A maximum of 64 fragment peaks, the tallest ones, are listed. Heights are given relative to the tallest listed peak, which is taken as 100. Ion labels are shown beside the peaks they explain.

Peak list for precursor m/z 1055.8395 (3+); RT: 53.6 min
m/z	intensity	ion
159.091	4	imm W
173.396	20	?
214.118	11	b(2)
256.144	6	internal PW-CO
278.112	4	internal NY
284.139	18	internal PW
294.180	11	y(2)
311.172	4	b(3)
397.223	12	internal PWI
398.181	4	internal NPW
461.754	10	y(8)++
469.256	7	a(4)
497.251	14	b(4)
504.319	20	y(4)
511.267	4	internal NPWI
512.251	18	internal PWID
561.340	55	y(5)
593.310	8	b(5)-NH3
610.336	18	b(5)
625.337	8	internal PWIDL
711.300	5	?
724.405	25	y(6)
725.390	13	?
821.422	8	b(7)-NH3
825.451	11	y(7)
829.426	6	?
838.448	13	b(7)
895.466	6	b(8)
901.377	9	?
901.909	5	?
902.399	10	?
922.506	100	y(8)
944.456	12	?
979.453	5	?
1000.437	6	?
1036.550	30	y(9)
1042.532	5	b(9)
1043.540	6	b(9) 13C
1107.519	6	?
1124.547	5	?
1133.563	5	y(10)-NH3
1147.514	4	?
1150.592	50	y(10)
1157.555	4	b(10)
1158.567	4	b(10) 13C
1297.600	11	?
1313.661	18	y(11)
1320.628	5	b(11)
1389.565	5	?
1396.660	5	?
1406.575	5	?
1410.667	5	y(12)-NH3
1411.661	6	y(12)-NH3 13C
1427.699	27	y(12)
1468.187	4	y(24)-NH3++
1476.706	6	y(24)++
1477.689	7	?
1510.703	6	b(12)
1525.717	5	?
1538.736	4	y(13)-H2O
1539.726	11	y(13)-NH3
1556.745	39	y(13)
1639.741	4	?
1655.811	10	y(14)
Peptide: VNPWIDLGFDYW(+3.99)VENYNNPTYGPLFK
Chance of being right: 0.90
Molecular formula: C152H205N33O42; Calculated mass: 3164.4920 Da; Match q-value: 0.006; Species: Ferrimicrobium acidiphilum; Observed mass: 3164.497 Da; Residues the ladder does not order: V1-N2, D6-L7, P23-L24, F25-K26

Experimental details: Sample source (organism): Ferrimicrobium acidiphilum DSM 19497. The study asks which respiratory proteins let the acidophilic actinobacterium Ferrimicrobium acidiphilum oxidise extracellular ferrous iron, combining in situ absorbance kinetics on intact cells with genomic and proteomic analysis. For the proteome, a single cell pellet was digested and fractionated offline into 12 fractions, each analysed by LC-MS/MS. Sample conditions: run type: fraction series; strain: DSM 19497; material: cells; fraction: basic reverse phase fraction 05. The proteins were cleaved with trypsin. The instrument in this experiment was Orbitrap Fusion; ions were fragmented by HCD.